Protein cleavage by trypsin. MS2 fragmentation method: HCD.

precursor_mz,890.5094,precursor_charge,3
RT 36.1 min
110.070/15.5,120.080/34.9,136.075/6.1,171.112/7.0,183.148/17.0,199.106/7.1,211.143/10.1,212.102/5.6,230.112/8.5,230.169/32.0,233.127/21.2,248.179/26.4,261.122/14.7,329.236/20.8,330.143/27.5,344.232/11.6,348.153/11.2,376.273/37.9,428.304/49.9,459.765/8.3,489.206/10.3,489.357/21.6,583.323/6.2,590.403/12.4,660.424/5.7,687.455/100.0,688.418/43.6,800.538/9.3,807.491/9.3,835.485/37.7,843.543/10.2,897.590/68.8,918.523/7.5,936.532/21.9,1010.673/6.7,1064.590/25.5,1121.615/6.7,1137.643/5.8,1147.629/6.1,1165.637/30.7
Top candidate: [+229.1629]-VVPYFTQTPYSFLPLPTIK[+229.1629]
Posterior probability: 99%
PTMs: a TMT 6/10/11-plex tag on the N-terminus and a TMT 6/10/11-plex tag on K19; Intensity explained: 91%; Cleavages seen: 14 of 18
What each peak is:
110.070/15.5 = ?,120.080/34.9 = F immonium,136.075/6.1 = Y immonium,171.112/7.0 = internal TP-CO,183.148/17.0 = internal LP-CO,199.106/7.1 = internal TP,211.143/10.1 = internal LP,212.102/5.6 = internal TQ-H2O,230.112/8.5 = internal TQ,230.169/32.0 = whole tag,233.127/21.2 = internal PY-CO,248.179/26.4 = ?,261.122/14.7 = internal PY,329.236/20.8 = b1,330.143/27.5 = internal PYS-H2O,344.232/11.6 = y4 2+,348.153/11.2 = internal PYS,376.273/37.9 = y1,428.304/49.9 = b2,459.765/8.3 = ?,489.206/10.3 = ?,489.357/21.6 = y2,583.323/6.2 = ?,590.403/12.4 = y3,660.424/5.7 = a4,687.455/100.0 = y4,688.418/43.6 = b4,800.538/9.3 = y5,807.491/9.3 = a5,835.485/37.7 = b5,843.543/10.2 = ?,897.590/68.8 = y6,918.523/7.5 = b6-H2O,936.532/21.9 = b6,1010.673/6.7 = y7,1064.590/25.5 = b7,1121.615/6.7 = y17 2+,1137.643/5.8 = a8,1147.629/6.1 = b8-H2O,1165.637/30.7 = b8